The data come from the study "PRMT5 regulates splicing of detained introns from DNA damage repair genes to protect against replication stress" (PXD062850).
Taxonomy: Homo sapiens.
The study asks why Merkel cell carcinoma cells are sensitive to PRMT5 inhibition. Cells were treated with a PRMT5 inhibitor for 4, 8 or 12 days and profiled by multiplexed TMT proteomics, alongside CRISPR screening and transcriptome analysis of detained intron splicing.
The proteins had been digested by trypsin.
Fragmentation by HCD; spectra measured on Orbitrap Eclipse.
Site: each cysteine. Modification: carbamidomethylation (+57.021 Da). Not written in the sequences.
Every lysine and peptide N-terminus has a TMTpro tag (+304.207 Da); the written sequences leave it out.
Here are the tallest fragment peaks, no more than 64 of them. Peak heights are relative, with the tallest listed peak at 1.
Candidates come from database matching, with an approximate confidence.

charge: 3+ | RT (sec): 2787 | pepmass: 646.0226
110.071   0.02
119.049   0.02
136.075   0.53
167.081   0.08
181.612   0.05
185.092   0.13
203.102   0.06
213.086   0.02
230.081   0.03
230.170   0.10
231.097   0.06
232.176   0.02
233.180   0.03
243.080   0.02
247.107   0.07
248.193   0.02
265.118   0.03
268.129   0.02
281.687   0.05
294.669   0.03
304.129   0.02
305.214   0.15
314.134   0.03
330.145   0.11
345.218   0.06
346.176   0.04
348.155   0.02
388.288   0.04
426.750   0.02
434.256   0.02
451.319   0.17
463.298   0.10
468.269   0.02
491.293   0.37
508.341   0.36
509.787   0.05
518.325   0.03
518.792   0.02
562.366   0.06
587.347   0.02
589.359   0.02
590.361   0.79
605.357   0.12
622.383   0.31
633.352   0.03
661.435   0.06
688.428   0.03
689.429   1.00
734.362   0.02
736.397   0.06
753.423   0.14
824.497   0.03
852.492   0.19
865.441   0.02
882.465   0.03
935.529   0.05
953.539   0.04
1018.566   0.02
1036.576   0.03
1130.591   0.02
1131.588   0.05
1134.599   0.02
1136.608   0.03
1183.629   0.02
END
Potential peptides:
* WVVYTTEMNGK	0.99
Modified residues: only the fixed ones
Chemical formula: C76[13C]14H140N16[15N]4O24S
Calculated mass: 1935.0421 Da
Precursor mass error: +2.0 ppm
Share of listed intensity explained: 80%
Cleavages seen: 10 of 10
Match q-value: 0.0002
Source protein: NADH dehydrogenase [ubiquinone] 1 alpha subcomplex subunit 12 (NDUFA12, Q9UI09)
Organism: Homo sapiens
Neutral mass: 1935.046 Da
Matched peaks:
immonium Y: 136.075
internal TT-H2O: 185.092
internal TT: 203.102
internal TE-H2O: 213.086
internal TE: 231.097
internal YT-H2O: 247.107
internal YT: 265.118
whole tag: 305.214
y1: 451.319
a1: 463.298
b1: 491.293
y2: 508.341
a2: 562.366
b2: 590.361
y3-NH3: 605.357
y3: 622.383
a3: 661.435
b3: 689.429
y4-NH3: 736.397
y4: 753.423
a4: 824.497
b4: 852.492
y5-NH3: 865.441
y5: 882.465
b5-H2O: 935.529
b5: 953.539
b6-H2O: 1036.576
b7: 1183.629